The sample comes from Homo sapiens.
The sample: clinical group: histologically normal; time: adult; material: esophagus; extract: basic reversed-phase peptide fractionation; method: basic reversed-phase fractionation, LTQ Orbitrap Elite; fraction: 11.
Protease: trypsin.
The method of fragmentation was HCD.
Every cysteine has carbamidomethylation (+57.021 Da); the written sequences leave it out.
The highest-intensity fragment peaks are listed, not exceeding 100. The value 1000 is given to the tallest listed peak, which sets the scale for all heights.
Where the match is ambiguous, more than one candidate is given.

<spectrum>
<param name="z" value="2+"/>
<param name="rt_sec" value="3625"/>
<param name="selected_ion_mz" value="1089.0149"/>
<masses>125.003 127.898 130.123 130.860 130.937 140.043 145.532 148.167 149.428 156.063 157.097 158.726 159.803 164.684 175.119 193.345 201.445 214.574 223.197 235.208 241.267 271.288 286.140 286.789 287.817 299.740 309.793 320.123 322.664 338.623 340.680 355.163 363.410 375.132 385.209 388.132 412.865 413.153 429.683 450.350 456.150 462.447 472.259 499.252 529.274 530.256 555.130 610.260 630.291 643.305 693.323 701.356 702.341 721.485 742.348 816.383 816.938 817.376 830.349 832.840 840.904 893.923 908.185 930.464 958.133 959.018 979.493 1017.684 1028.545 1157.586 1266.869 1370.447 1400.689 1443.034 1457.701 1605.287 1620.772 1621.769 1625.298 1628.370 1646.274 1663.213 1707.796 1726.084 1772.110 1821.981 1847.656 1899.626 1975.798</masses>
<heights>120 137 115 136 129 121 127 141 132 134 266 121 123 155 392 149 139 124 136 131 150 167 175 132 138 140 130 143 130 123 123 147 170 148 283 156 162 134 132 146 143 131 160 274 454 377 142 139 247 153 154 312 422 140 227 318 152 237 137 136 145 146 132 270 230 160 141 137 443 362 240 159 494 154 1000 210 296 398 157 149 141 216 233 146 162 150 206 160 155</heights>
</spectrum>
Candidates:
1) SDLGPSYGGWQ(deam)VLDATPQER - 0.85
2) SDLGPSYGGWQVLDATPQ(deam)ER - 0.15
Formula: C95H141N25O34
Calculated monoisotopic mass: 2176.0073 Da
Error: +3.7 ppm
From protein: Protein-glutamine gamma-glutamyltransferase E (TGM3, Q08188)
Residues: 341-360
Organism: Homo sapiens
Measured neutral mass: 2176.015 Da
Peak identities under the best match: 175.119 y1, 286.140 internal DLG, 355.163 b4-H2O, 529.274 y4, 701.356 y6, 816.383 y7, 893.923 y16-H2O 2+, 1028.545 y9, 1157.586 y10, 1400.689 y12, 1457.701 y13, 1620.772 y14, 1621.769 y14 isotope, 1707.796 y15